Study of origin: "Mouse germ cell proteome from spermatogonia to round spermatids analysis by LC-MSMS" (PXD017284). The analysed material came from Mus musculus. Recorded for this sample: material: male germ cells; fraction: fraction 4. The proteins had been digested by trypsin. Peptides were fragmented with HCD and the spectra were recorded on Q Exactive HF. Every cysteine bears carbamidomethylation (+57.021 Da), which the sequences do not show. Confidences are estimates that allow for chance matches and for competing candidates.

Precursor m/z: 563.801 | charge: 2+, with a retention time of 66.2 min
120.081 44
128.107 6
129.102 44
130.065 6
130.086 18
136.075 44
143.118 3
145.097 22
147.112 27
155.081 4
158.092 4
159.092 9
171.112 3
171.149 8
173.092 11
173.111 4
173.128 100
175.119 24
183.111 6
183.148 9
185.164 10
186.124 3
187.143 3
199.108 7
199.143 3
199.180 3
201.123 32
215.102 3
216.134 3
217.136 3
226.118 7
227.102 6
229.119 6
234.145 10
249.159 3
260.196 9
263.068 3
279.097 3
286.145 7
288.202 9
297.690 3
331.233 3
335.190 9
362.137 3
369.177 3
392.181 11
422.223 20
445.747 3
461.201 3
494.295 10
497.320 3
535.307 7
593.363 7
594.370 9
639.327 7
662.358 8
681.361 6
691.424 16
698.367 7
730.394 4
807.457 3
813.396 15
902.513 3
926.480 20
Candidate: SILDYISTSK (confidence 99%)
Modifications: none
Calculated monoisotopic mass: 1125.5918 Da
Intensity explained: 54%
Bonds covered: 8 of 9
Protein's organism: Mus musculus
Order not fixed by the main ion series: S1-I2
Interpreted peaks:
129.102	y1-H2O
130.086	y1-NH3
136.075	immonium Y
147.112	y1
173.128	a2
183.111	b2-H2O
201.123	b2
216.134	y2-H2O
229.119	LD internal
234.145	y2
279.097	DY internal
335.190	y3
392.181	LDY internal
422.223	y4
535.307	y5
698.367	y6
813.396	y7
926.480	y8